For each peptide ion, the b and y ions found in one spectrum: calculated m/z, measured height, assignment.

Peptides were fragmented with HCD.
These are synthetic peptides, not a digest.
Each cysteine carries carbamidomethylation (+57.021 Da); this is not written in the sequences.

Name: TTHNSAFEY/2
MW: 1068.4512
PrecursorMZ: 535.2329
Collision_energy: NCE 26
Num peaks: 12
182.081 100 y1
306.640 3 b6^2
311.124 10 y2
340.162 5 b3
380.175 5 b7^2
444.696 11 b8^2
454.204 7 b4
458.192 4 y3
541.237 8 b5
612.274 38 b6
759.342 48 b7
888.385 59 b8

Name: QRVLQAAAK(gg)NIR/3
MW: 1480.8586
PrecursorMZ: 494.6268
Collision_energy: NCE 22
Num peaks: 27
175.119 19 y1
249.163 2 b4^2
285.167 3 b2
288.203 9 y2
313.193 72 b5^2
322.696 14 y4^2
348.711 88 b6^2
358.214 55 y5^2
384.235 68 b3
393.733 59 y6^2
402.246 43 y3
419.748 15 b8^2
429.251 28 y7^2
493.281 7 y8^2
497.319 32 b4
540.817 23 b9^2
597.839 6 b10^2
625.378 33 b5
644.384 56 y4
654.381 13 b11^2
696.415 51 b6
715.421 100 y5
767.452 28 b7
786.458 41 y6
838.489 9 b8
857.495 32 y7
985.554 2 y8

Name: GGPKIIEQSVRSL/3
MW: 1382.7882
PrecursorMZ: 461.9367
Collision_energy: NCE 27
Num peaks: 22
115.050 7 b2
132.102 4 y1
212.103 2 b3
219.134 4 y2
237.655 1 y4^2
281.171 5 y5^2
340.198 10 b4
345.201 4 y6^2
348.208 12 b7^2
375.235 24 y3
412.237 12 b8^2
453.282 53 b5
455.753 2 b9^2
474.303 35 y4
561.336 100 y5
566.366 66 b6
583.338 4 b11^2
635.380 6 y11^2
689.394 34 y6
695.409 39 b7
818.437 4 y7
823.467 4 b8

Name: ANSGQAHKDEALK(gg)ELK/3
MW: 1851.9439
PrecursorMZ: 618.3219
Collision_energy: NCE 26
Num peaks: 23
147.113 7 y1
186.087 21 b2
260.197 10 y2
273.119 4 b3
455.212 8 b9^2
519.734 5 b10^2
530.288 3 y8^2
555.252 4 b11^2
594.335 10 y9^2
631.377 9 y4
662.865 6 y10^2
698.383 11 y11^2
732.863 4 b13^2
744.461 6 y5
762.412 6 y12^2
790.923 32 y13^2
797.384 20 b14^2
815.499 4 y6
834.439 100 y14^2
853.926 8 b15^2
891.461 14 y15^2
944.541 4 y7
1059.568 5 y8

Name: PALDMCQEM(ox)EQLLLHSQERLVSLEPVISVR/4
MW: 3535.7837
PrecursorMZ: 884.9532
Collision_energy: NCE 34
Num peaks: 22
169.097 81 b2
175.119 36 y1
282.181 26 b3
335.716 7 y6^2
397.208 46 b4
528.249 13 b5
617.015 9 y16^3
670.425 45 y6
799.467 14 y7
856.489 64 y15^2
913.418 8 b15^2
925.018 100 y16^2
945.380 10 b8
981.560 77 y17^2
999.583 16 y9
1003.855 13 y25^3
1038.102 71 y18^2
1059.531 10 b27^3
1094.644 40 y19^2
1123.572 10 y28^3
1158.674 24 y20^2
1223.195 13 y21^2

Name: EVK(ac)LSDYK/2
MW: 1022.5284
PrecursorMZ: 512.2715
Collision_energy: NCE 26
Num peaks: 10
147.113 16 y1
229.118 9 b2
310.176 86 y2
398.216 54 y6^2
399.224 13 b3
425.203 17 y3
447.750 8 y7^2
512.235 100 y4
625.319 82 y5
795.425 39 y6

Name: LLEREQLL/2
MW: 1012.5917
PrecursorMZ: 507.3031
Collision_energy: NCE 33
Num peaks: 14
132.102 21 y1
227.175 19 b2
245.186 12 y2
329.698 12 y5^2
356.218 1 b3
385.214 7 b6^2
441.756 1 b7^2
512.319 5 b4
641.362 16 b5
658.388 17 y5
769.420 100 b6
787.431 82 y6
882.504 23 b7
900.515 38 y7

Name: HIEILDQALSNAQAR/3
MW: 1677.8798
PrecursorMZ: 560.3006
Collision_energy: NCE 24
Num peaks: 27
175.119 3 y1
246.156 5 y2
251.150 4 b2
303.684 6 b5^2
323.667 4 y6^2
361.198 13 b6^2
374.215 9 y3
380.209 11 y7^2
415.728 2 y8^2
425.227 24 b7^2
445.252 15 y4
460.745 41 b8^2
479.757 2 y9^2
493.277 16 b4
517.287 6 b9^2
559.295 30 y5
560.803 8 b10^2
606.361 25 b5
646.327 100 y6
653.344 7 b12^2
721.388 17 b6
759.411 42 y7
830.448 14 y8
849.446 25 b7
920.484 57 b8
1033.568 4 b9
1073.533 1 y10

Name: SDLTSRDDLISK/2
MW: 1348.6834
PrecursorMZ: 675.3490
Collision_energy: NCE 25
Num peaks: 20
147.113 24 y1
203.066 2 b2
234.145 100 y2
316.150 5 b3
347.229 10 y3
417.198 3 b4
460.313 29 y4
502.238 8 b9^2
517.777 3 y9^2
574.320 98 y10^2
575.340 12 y5
602.296 6 b11^2
775.358 13 b7
846.468 2 y7
890.385 45 b8
933.500 3 y8
1003.469 54 b9
1034.548 7 y9
1116.553 93 b10
1203.585 23 b11

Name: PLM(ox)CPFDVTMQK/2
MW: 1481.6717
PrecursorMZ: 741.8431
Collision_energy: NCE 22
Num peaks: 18
147.113 15 y1
211.144 37 b2
275.171 20 y2
358.180 72 b3
406.212 14 y3
507.260 41 y4
518.210 41 b4
606.328 37 y5
636.775 91 y10^2
693.317 28 y11^2
721.355 5 y6
877.358 31 b7
965.476 100 y8
976.427 23 b8
1125.507 64 y9
1208.515 17 b10
1272.542 41 y10
1336.573 7 b11

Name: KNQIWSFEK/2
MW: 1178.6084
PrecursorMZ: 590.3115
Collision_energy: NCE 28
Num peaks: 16
147.113 43 y1
243.145 15 b2
276.155 24 y2
371.204 11 b3
405.213 3 y6^2
423.224 18 y3
484.288 14 b4
510.256 45 y4
670.367 11 b5
696.335 72 y5
757.399 12 b6
809.419 36 y6
904.468 16 b7
937.478 39 y7
1033.510 23 b8
1051.521 100 y8